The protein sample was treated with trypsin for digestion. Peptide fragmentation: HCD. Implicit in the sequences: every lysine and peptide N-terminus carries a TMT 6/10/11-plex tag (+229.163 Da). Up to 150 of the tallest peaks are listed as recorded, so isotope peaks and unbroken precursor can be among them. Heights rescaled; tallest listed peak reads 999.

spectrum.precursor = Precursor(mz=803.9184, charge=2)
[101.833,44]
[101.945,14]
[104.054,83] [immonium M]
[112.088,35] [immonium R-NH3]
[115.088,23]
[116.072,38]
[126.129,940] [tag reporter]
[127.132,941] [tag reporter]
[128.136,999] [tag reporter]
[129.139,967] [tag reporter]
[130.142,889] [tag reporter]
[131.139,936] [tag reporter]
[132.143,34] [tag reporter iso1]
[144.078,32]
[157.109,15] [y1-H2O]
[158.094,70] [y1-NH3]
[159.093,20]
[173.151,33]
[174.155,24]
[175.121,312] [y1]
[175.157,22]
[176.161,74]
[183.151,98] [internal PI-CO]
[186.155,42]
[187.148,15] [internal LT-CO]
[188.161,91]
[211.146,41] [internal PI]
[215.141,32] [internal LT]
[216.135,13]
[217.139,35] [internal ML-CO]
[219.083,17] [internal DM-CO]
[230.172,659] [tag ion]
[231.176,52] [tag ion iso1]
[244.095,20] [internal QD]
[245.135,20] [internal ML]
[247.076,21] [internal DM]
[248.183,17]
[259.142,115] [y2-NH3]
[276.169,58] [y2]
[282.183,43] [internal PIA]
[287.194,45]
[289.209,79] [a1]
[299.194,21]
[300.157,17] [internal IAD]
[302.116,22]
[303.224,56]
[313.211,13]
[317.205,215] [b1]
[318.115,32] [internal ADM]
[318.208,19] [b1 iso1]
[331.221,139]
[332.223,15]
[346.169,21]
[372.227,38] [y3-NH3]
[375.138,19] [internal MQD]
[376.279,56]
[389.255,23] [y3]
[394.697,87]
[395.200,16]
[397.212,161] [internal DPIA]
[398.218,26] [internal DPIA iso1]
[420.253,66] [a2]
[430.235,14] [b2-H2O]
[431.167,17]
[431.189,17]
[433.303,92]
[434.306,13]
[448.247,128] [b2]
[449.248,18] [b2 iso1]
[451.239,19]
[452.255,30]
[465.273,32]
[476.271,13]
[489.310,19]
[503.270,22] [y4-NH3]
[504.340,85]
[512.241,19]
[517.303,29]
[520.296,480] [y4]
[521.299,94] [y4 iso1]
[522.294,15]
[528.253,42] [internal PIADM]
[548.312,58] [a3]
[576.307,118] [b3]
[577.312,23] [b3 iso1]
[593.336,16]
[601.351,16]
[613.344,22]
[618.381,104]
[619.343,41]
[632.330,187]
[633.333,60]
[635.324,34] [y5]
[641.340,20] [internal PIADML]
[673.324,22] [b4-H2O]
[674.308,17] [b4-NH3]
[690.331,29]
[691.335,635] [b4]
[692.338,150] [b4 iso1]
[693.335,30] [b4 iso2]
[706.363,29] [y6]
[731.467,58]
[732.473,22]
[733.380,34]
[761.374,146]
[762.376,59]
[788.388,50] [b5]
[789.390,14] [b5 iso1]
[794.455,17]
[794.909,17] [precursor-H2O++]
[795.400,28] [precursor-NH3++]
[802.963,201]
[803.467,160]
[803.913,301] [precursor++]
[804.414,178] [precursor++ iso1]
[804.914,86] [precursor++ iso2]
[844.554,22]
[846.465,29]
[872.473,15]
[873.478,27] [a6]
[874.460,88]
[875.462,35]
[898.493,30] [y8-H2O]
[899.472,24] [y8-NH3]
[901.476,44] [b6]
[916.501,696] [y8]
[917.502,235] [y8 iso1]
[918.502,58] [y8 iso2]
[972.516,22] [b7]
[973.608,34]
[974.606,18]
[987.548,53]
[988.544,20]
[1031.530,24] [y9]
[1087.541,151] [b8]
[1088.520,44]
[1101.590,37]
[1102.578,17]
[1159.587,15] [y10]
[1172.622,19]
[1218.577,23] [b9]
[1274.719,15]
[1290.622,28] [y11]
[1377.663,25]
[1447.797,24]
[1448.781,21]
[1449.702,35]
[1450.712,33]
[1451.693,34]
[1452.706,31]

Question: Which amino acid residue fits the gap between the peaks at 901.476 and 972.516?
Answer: Gap: 71.040 | Match: alanine (A) | Residue mass: 71.037

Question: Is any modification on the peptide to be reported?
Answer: Negative.

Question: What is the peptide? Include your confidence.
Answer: SMQDPIADMLTR [high]